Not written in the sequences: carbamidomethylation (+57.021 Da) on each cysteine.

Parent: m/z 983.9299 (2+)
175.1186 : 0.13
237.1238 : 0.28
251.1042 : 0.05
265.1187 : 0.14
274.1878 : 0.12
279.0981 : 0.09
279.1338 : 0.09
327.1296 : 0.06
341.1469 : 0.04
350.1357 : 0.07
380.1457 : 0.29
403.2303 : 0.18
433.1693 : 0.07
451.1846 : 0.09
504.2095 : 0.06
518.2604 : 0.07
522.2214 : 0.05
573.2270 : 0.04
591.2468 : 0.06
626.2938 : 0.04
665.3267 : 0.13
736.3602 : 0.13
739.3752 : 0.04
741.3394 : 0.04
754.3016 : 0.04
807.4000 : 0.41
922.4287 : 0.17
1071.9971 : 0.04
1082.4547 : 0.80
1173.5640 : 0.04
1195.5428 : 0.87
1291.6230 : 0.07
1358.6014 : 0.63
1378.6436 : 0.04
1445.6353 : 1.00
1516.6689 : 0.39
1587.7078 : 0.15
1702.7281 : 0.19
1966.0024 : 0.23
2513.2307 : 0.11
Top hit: TYDAASYLCDAAFDEVR (prob. 0.99)
Modified residues: only the fixed ones
Molecular formula: C85H123N21O31S
Monoisotopic mass: 1965.8415 Da
Error: +1.9 ppm
Share of listed intensity explained: 88%
Protein match: Lamina-associated polypeptide 2, isoforms alpha/zeta (Tmpo, Q61033)
Organism: Mus musculus
Measured neutral mass: 1965.845 Da
What each peak is: 175.12 y1, 237.12 a2, 251.10 SY internal, 265.12 b2, 274.19 y2, 279.10 YD internal, 350.14 YDA internal, 380.15 b3, 403.23 y3, 433.17 b4-H2O, 451.18 b4, 504.21 b5-H2O, 518.26 y4, 522.22 b5, 591.25 b6-H2O, 665.33 y5, 736.36 y6, 754.30 b7-H2O, 807.40 y7, 922.43 y8, 1082.45 y9, 1195.54 y10, 1358.60 y11, 1445.64 y12, 1516.67 y13, 1587.71 y14, 1702.73 y15

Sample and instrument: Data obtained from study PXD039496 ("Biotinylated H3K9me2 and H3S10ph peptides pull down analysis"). Organism: Mus musculus. Recorded for this sample: strain: EGFP-SSC cell line; material: spermatogonial stem cell lysate; treatment: H3S10ph peptide bait; time: 48 h differentiation co-culture; extract: biotin-streptavidin peptide pull-down, on-bead digest. Proteins were proteolysed with trypsin. What were the spectra measured on? Orbitrap Fusion Lumos. Fragment m/z values are singly charged equivalents where a charge could be assigned, and as recorded otherwise.